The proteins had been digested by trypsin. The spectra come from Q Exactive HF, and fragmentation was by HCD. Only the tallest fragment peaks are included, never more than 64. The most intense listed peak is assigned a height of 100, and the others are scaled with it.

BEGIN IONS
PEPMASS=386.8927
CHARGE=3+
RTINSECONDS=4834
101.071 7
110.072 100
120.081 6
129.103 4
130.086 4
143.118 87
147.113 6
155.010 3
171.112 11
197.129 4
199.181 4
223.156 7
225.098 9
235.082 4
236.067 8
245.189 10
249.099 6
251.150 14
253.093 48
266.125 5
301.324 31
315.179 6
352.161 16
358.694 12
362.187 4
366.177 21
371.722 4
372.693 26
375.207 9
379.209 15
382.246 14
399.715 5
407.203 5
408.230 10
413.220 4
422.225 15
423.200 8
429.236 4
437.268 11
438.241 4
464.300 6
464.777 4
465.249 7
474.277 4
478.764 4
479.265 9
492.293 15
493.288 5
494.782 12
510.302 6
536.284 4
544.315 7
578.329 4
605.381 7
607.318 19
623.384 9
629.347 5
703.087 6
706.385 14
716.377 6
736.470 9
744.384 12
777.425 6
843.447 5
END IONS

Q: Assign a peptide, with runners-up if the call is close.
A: AVDHILQHLL (99%)

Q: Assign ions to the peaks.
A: 101.071 imm. Q, 110.072 imm. H, 143.118 a2, 171.112 b2, 245.189 y2, 352.161 int(VDH), 366.177 int(DHI), 379.209 int(LQH), 382.246 y3, 423.200 b4, 437.268 y7²⁺, 465.249 int(VDHI), 492.293 y4-H2O, 494.782 y8²⁺, 510.302 y4, 536.284 b5, 544.315 y9²⁺, 623.384 y5, 736.470 y6, 777.425 b7

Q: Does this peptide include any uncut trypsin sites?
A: Missed sites: 0.

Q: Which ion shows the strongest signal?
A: m/z: 110.072 | Ion: imm. H | Description: the immonium ion of histidine